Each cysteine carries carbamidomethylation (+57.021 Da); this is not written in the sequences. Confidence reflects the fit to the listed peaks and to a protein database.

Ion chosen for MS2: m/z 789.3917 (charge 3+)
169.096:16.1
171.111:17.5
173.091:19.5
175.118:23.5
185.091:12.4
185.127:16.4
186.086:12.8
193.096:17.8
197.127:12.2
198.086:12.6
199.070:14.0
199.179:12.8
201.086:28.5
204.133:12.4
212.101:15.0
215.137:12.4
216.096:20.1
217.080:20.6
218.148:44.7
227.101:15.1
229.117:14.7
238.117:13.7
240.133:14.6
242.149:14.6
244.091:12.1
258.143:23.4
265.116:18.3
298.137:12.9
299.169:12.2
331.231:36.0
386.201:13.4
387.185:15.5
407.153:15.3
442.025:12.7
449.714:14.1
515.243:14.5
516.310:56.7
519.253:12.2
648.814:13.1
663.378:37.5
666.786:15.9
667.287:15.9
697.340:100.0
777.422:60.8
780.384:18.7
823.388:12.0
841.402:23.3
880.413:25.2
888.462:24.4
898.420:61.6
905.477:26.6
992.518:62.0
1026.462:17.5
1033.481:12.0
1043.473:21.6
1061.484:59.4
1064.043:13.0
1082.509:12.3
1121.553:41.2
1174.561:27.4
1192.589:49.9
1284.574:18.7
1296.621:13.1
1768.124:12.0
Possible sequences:
#1 TGVEQGPTAGYLAESQNFGQLAK, high, 99%
Modifications: none | Formula: C103H160N28O36 | Calculated monoisotopic mass: 2365.1550 Da | Mass error: -0.7 ppm | Intensity explained: 62% | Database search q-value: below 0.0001 | Protein match: Trifunctional enzyme subunit alpha, mitochondrial (HADHA, A0A671Z208) | Taxon: Sparus aurata | Residues whose order the peaks leave open: T1-V3, G6-A9, G19-Q20, A22-K23
Annotated peaks: [(173.091, "int TA"), (185.127, "int LA"), (186.086, "int QG"), (198.086, "int SQ-H2O"), (199.070, "int ES-H2O"), (201.086, "int AE"), (216.096, "int SQ"), (217.080, "int ES"), (218.148, "y2"), (229.117, "int VE"), (240.133, "b3-H2O"), (242.149, "int QL"), (258.143, "b3"), (299.169, "int GQL"), (331.231, "y3"), (387.185, "b4"), (515.243, "b5"), (516.310, "y5"), (663.378, "y6"), (777.422, "y7"), (823.388, "b9-H2O"), (841.402, "b9"), (880.413, "b10-H2O"), (898.420, "b10"), (905.477, "y8"), (992.518, "y9"), (1033.481, "a11"), (1043.473, "b11-H2O"), (1061.484, "b11"), (1121.553, "y10"), (1174.561, "b12"), (1192.589, "y11")]

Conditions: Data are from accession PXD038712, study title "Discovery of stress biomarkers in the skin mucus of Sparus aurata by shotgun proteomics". The sample under study is from Sparus aurata. Sample conditions: material: skin mucus; treatment: repeated net-handling. Digestion: trypsin. Analysis was carried out on Q Exactive.